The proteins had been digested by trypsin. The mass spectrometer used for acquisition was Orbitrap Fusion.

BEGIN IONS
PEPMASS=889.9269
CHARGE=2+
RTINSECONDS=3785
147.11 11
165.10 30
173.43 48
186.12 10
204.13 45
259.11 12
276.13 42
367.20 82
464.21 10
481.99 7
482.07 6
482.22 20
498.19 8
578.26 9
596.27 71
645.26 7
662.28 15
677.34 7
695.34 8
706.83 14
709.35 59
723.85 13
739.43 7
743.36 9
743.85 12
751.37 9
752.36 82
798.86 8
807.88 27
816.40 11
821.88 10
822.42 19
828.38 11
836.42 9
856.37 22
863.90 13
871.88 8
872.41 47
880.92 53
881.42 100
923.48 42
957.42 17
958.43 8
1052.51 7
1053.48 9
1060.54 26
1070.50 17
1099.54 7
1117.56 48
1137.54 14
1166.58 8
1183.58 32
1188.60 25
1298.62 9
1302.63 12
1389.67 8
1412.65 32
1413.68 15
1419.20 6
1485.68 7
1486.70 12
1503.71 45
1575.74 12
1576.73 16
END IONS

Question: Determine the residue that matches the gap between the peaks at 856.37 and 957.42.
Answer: The distance between the peaks is 101.05, which fits the residue mass of threonine (T), 101.05.

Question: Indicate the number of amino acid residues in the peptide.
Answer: Residues: 17.

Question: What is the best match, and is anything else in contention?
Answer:
#1 FQGGSNAGHTIINDYGK: confident

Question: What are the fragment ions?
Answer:
y1	147.11
y2-H2O	186.12
y2	204.13
b2-NH3	259.11
b2	276.13
y3	367.20
y4-H2O	464.21
y4	482.22
y5-H2O	578.26
y5	596.27
b7-NH3	645.26
b7	662.28
y13^2+	695.34
b14^2+	706.83
y6	709.35
y14^2+	723.85
y15-H2O^2+	743.36
y15-NH3^2+	743.85
y15^2+	752.36
y16^2+	816.40
a9	828.38
b9	856.37
prec-H2O^2+	880.92
prec-NH3^2+	881.42
y8	923.48
b10	957.42
b11-NH3	1053.48
y9	1060.54
b11	1070.50
y10-H2O	1099.54
y10	1117.56
b12	1183.58
y11	1188.60
y12	1302.63
y13	1389.67
b14	1412.65
y15-NH3	1486.70
y15	1503.71

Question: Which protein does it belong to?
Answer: Adenylosuccinate synthetase (purA, A0A3E2VFR5, Enterocloster citroniae), residues 32 to 48; number of other genes with the same peptide: 1.